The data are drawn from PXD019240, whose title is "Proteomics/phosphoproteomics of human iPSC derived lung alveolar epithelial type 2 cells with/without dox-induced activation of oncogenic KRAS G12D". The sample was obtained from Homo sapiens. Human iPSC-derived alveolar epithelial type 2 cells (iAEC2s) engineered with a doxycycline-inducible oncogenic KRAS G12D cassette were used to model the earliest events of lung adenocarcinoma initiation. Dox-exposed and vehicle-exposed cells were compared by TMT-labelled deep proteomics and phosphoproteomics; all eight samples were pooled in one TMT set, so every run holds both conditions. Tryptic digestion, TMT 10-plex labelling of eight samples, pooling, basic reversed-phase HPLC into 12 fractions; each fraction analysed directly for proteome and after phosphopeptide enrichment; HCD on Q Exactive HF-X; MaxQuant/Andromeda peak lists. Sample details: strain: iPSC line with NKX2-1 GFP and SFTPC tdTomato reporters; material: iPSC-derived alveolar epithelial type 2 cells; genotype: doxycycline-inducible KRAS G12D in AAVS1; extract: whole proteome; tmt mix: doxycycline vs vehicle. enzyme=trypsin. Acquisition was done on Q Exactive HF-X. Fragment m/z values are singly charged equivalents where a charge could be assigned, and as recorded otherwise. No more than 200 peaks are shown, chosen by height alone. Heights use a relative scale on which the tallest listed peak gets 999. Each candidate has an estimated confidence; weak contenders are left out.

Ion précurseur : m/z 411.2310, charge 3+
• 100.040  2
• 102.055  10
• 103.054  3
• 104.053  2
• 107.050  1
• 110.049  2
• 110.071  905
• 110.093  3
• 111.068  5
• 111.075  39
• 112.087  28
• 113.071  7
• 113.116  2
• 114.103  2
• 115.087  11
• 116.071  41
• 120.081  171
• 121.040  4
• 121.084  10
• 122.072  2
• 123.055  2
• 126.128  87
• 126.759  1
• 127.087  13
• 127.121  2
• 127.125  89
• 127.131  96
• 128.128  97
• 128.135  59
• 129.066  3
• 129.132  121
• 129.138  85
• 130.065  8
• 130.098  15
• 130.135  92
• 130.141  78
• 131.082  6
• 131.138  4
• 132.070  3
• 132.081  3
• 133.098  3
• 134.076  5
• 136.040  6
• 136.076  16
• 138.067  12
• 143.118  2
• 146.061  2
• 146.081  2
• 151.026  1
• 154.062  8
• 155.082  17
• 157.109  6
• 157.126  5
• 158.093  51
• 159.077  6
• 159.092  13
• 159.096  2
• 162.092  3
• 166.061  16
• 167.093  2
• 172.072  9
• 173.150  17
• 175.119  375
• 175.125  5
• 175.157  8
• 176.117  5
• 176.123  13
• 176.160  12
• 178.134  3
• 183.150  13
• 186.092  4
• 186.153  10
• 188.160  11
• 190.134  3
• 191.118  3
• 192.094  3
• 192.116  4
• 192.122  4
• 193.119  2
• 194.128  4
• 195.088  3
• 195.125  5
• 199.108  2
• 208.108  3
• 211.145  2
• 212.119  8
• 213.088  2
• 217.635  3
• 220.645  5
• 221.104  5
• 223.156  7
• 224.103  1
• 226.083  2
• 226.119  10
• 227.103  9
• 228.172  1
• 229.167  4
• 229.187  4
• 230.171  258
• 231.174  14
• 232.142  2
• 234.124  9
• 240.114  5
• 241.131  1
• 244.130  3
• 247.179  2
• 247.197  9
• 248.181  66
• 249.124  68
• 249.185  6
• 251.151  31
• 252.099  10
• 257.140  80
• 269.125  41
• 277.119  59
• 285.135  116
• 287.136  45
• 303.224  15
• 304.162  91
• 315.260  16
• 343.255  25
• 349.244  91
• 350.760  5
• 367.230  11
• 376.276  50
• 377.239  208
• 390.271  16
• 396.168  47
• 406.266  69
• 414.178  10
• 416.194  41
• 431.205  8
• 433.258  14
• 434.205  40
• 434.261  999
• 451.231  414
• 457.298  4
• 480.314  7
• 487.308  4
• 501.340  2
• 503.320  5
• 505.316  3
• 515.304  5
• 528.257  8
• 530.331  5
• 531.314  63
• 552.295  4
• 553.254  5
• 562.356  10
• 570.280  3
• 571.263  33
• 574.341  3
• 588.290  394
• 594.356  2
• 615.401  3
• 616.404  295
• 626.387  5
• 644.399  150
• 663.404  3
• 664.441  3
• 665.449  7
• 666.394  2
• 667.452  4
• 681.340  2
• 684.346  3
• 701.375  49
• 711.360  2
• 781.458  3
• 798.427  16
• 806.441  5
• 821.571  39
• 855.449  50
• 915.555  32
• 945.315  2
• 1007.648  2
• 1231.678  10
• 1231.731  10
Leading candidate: (tmt)-FGPLHFER (very strong, 99%)
PTMs: a TMT 6/10/11-plex tag on the N-terminus; Calculated mass: 1230.6712 Da; Mass error: -0.0 ppm; Share of listed intensity explained: 87%; Organism: Homo sapiens
Annotation:
imm E	102.055
imm H	110.071
imm H+i	111.075
imm R-NH3	112.087
imm F	120.081
imm F+i	121.084
reporter ion	126.128
int(GP-CO)	127.087
reporter ion	127.121
reporter ion	127.125
reporter ion	127.131
reporter ion	128.128
reporter ion	128.135
reporter ion	129.132
reporter ion	129.138
reporter ion	130.135
reporter ion	130.141
reporter ion	131.138
int(GP)	155.082
y1-H2O	157.109
y1-NH3	158.093
y1-NH3+i	159.096
y1	175.119
int(PL-CO)	183.150
int(PL)	211.145
int(LH-CO)	223.156
y3(2+)	226.119
whole tag	230.171
whole tag+i	231.174
int(FE-CO)	249.124
int(LH)	251.151
int(HF-CO)	257.140
int(FE)	277.119
int(HF)	285.135
y2-NH3	287.136
y2	304.162
a1	349.244
b1	377.239
int(HFE-H2O)	396.168
a2	406.266
int(HFE)	414.178
y3-NH3	434.205
b2	434.261
y3	451.231
a3	503.320
b3	531.314
y4-H2O	570.280
y4-NH3	571.263
y4	588.290
a4	616.404
b4-H2O	626.387
b4	644.399
y5-NH3	684.346
y5	701.375
b5	781.458
y6	798.427
y7	855.449
precursor	1231.678